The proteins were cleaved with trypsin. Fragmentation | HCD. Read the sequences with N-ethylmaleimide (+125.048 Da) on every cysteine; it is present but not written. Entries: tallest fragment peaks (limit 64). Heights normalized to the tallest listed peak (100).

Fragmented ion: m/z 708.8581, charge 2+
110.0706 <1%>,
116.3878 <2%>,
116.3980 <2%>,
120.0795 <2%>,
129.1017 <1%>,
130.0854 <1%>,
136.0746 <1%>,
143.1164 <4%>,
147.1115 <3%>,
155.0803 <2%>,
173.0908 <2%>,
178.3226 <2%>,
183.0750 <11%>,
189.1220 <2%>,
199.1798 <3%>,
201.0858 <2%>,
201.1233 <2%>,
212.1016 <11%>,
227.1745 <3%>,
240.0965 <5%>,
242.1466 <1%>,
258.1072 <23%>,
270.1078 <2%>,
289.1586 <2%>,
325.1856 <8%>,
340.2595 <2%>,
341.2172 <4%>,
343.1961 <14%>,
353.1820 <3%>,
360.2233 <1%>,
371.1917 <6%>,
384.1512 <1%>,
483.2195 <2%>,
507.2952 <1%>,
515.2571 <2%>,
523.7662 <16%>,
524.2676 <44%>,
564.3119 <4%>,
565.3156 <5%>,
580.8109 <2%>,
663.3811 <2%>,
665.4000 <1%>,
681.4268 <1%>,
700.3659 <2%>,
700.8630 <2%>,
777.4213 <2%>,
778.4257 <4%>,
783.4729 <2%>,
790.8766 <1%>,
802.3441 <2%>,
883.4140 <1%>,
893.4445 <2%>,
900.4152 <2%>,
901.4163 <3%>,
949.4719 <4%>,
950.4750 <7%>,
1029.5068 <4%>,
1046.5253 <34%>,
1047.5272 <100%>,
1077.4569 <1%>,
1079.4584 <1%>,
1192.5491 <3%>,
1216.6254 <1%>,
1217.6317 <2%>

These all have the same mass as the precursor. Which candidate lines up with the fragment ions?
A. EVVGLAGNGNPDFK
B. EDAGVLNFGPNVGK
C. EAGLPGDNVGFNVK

Answer C: EAGLPGDNVGFNVK.

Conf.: near certain
Assigned peaks:
147.1115,y1
360.2233,y3
507.2952,y4
564.3119,y5
663.3811,y6
777.4213,y7
949.4719,y9
1046.5253,y10
523.7662,y10^2
1216.6254,y12
201.0858,b2
258.1072,b3
371.1917,b4
129.1017,y1-H2O
130.0854,y1-NH3
343.1961,y3-NH3
1029.5068,y10-NH3
515.2571,y10-NH3^2
183.0750,b2-H2O
240.0965,b3-H2O
353.1820,b4-H2O
173.0908,a2
270.1078,internal PGD
325.1856,internal GLPG
384.1512,internal PGDN
483.2195,internal PGDNV
120.0795,Imm-F